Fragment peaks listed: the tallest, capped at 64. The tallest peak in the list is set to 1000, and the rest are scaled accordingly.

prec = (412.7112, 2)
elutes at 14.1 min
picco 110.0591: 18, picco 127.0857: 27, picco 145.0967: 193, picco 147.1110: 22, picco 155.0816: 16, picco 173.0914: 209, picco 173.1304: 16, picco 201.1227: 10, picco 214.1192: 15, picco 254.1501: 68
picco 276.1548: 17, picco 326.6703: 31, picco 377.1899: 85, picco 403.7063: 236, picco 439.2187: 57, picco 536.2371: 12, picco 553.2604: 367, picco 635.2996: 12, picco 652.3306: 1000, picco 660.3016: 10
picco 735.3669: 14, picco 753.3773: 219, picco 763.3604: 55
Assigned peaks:
y1 147.1110
y2 276.1548
y3 439.2187
y4 553.2604
y5 652.3306
y5^2 326.6703
y6 753.3773
y6^2 377.1899
b2 173.0914
y4-17 536.2371
y5-17 635.2996
y6-18 735.3669
b2-18 155.0816
b3-18 254.1501
b6-18 660.3016
a2 145.0967
precursor-18^2 403.7063
int TV 201.1227
int VN 214.1192
Best match: ATVNYEK - 0.99
Modifications: none; Formula: C36H57N9O13; Precursor mass error: +0.3 ppm; Matched intensity: 96%; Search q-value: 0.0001

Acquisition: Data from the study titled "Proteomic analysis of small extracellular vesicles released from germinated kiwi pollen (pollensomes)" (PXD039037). Material from Actinidia chinensis was analysed. Recorded for this sample: material: extracellular vesicles from pollen; treatment: germinated pollen; medium: germination medium (10% sucrose, boric acid, calcium nitrate). Protease used: trypsin. Data acquired on TripleTOF 6600.